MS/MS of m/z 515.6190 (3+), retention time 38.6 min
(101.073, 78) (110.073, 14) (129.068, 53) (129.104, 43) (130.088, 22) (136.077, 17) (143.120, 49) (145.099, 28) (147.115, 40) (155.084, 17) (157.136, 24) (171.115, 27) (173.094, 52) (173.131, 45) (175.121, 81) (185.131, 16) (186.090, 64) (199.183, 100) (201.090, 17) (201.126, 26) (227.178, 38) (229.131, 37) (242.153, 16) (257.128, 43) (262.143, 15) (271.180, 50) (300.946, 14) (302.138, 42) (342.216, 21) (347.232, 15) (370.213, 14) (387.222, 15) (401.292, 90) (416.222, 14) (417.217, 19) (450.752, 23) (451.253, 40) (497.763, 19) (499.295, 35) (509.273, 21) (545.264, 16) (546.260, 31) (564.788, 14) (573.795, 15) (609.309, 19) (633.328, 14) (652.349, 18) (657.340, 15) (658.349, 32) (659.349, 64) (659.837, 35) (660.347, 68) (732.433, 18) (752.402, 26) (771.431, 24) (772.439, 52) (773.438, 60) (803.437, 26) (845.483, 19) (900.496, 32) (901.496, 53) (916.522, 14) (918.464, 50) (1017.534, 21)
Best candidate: LLTAEVN[+0.9840]GINKEDK
Reliability: 0.99
Alternatives: none found
Elemental formula: C66H113N17O25; Calculated mass: 1543.8094 Da; Mass error: +16.7 ppm; Bonds covered: 9 of 13
Fragment annotation:
(101.073, 78)(unknown) (110.073, 14)(unknown) (129.068, 53)(unknown) (129.104, 43)(y1-H2O) (130.088, 22)(y1-NH3) (136.077, 17)(unknown) (143.120, 49)(unknown) (145.099, 28)(unknown) (147.115, 40)(y1) (155.084, 17)(unknown) (157.136, 24)(unknown) (171.115, 27)(unknown) (173.094, 52)(unknown) (173.131, 45)(unknown) (175.121, 81)(unknown) (185.131, 16)(unknown) (186.090, 64)(unknown) (199.183, 100)(a2) (201.090, 17)(unknown) (201.126, 26)(unknown) (227.178, 38)(b2) (229.131, 37)(unknown) (242.153, 16)(unknown) (257.128, 43)(unknown) (262.143, 15)(y2) (271.180, 50)(unknown) (300.946, 14)(unknown) (302.138, 42)(internal-TAE) (342.216, 21)(unknown) (347.232, 15)(unknown) (370.213, 14)(unknown) (387.222, 15)(unknown) (401.292, 90)(unknown) (416.222, 14)(unknown) (417.217, 19)(unknown) (450.752, 23)(unknown) (451.253, 40)(unknown) (497.763, 19)(unknown) (499.295, 35)(unknown) (509.273, 21)(y9^2+) (545.264, 16)(unknown) (546.260, 31)(unknown) (564.788, 14)(y10-H2O^2+) (573.795, 15)(y10^2+) (609.309, 19)(y11^2+) (633.328, 14)(y5) (652.349, 18)(unknown) (657.340, 15)(unknown) (658.349, 32)(unknown) (659.349, 64)(unknown) (659.837, 35)(y12^2+) (660.347, 68)(unknown) (732.433, 18)(unknown) (752.402, 26)(unknown) (771.431, 24)(unknown) (772.439, 52)(unknown) (773.438, 60)(unknown) (803.437, 26)(y7) (845.483, 19)(unknown) (900.496, 32)(unknown) (901.496, 53)(unknown) (916.522, 14)(unknown) (918.464, 50)(y8) (1017.534, 21)(y9)

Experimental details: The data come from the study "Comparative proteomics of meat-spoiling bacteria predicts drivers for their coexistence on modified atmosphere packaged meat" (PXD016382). The sample: material: bacterial cells; medium: meat simulation medium; time: exponential growth phase. Proteins were proteolysed with trypsin. Peptides were fragmented with HCD and the spectra were recorded on Q Exactive HF-X.